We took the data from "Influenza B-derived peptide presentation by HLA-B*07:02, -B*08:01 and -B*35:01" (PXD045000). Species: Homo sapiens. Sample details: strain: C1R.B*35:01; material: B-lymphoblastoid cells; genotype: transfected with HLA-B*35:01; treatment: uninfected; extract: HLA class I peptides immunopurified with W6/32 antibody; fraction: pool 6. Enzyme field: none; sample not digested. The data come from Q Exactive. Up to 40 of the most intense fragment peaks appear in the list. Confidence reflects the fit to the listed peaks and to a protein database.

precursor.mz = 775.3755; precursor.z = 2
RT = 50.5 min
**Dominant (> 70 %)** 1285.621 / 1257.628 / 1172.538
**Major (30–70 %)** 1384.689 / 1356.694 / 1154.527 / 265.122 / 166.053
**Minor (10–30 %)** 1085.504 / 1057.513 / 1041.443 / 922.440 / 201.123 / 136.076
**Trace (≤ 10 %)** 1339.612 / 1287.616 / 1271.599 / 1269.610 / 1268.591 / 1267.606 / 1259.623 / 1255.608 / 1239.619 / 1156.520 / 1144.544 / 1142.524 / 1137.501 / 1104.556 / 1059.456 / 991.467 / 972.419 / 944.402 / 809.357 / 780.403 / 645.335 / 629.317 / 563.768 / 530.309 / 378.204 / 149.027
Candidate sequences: {"LPYRDYNYSLVM(ox)": "99%"}
PTMs: oxidation on M12
Calculated monoisotopic mass: 1548.7283 Da
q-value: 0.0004
Protein match: 3-hydroxy-3-methylglutaryl-coenzyme A reductase (HMGCR, P04035)
Residues: 512-523
Organism: Homo sapiens
Measured neutral mass: 1548.736 Da
Labelled peaks: immonium Y at 136.076; y1+ at 166.053; y2-CH4SO+ at 201.123; y2+ at 265.122; y3+ at 378.204; b4+ at 530.309; b5+ at 645.335; internal-PYRDYN at 809.357; b7+ at 922.440; a8+ at 1057.513; b8+ at 1085.504; a9+ at 1144.544; b9-H2O+ at 1154.527; b9+ at 1172.538; a10+ at 1257.628; b10-H2O+ at 1267.606; b10-NH3+ at 1268.591; b10+ at 1285.621; a11+ at 1356.694; b11+ at 1384.689